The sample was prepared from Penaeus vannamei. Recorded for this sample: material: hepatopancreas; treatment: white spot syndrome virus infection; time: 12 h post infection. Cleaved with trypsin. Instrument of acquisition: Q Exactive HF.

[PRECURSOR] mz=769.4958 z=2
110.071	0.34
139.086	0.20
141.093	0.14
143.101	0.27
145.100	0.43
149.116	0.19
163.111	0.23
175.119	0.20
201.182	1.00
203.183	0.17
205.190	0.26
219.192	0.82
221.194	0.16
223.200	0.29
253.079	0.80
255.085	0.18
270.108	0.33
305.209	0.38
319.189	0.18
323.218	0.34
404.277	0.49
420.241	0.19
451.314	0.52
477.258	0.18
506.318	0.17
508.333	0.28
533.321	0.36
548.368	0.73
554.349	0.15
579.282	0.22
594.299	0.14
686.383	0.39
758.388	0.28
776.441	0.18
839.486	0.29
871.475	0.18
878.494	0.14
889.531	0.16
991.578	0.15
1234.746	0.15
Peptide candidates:
* [+304.2054]-GDSVIIVVK[+304.2054] (confidence 90%)
Formula: C56[13C]14H124N16[15N]2O19 | Theoretical neutral mass: 1536.9701 Da | Error: +4.5 ppm | Intensity explained: 9% | Bond coverage: 4 of 8 | Taxon: Penaeus vannamei | Neutral mass: 1536.977 Da | Order not fixed by the main ion series: G1-D2, S3-I5
Fragment assignments:
110.071	0.34 unknown
139.086	0.20 unknown
141.093	0.14 unknown
143.101	0.27 unknown
145.100	0.43 unknown
149.116	0.19 unknown
163.111	0.23 unknown
175.119	0.20 unknown
201.182	1.00 unknown
203.183	0.17 unknown
205.190	0.26 unknown
219.192	0.82 unknown
221.194	0.16 unknown
223.200	0.29 unknown
253.079	0.80 unknown
255.085	0.18 unknown
270.108	0.33 unknown
305.209	0.38 unknown
319.189	0.18 unknown
323.218	0.34 unknown
404.277	0.49 unknown
420.241	0.19 unknown
451.314	0.52 y1
477.258	0.18 b2
506.318	0.17 unknown
508.333	0.28 unknown
533.321	0.36 unknown
548.368	0.73 unknown
554.349	0.15 unknown
579.282	0.22 unknown
594.299	0.14 unknown
686.383	0.39 unknown
758.388	0.28 unknown
776.441	0.18 b5
839.486	0.29 unknown
871.475	0.18 unknown
878.494	0.14 unknown
889.531	0.16 b6
991.578	0.15 unknown
1234.746	0.15 unknown